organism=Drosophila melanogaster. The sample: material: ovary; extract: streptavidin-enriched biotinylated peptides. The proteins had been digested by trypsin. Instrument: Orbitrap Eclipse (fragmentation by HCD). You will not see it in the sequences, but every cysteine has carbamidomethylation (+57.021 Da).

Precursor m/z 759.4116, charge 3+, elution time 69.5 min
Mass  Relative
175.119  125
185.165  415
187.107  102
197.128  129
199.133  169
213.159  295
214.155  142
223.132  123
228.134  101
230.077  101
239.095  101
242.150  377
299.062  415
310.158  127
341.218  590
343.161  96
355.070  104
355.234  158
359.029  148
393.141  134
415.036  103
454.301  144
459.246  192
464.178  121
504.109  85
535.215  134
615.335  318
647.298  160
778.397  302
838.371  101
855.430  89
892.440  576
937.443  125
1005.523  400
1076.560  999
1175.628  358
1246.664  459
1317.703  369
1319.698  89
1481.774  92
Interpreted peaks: y1 = 175.119; a2 = 185.165; b2 = 213.159; internal LQ-CO = 214.155; internal IN = 228.134; internal ND = 230.077; internal LQ = 242.150; b3 = 341.218; internal IND = 343.161; internal LQL = 355.234; internal NDY = 393.141; b4 = 454.301; y3 = 459.246; internal NDYA = 464.178; y5 = 615.335; y6 = 778.397; y7 = 892.440; y8 = 1005.523; y9 = 1076.560; y10 = 1175.628; y11 = 1246.664; y12 = 1317.703
Putative peptide: VLQLINDYAAVALNYGVFHR [0.99]
Mods: none; Precursor mass error: +0.7 ppm; Bonds covered: 13 of 19; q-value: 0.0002; Residues the ladder does not order: V1-L2, I5-Y8, G16-V17, F18-H19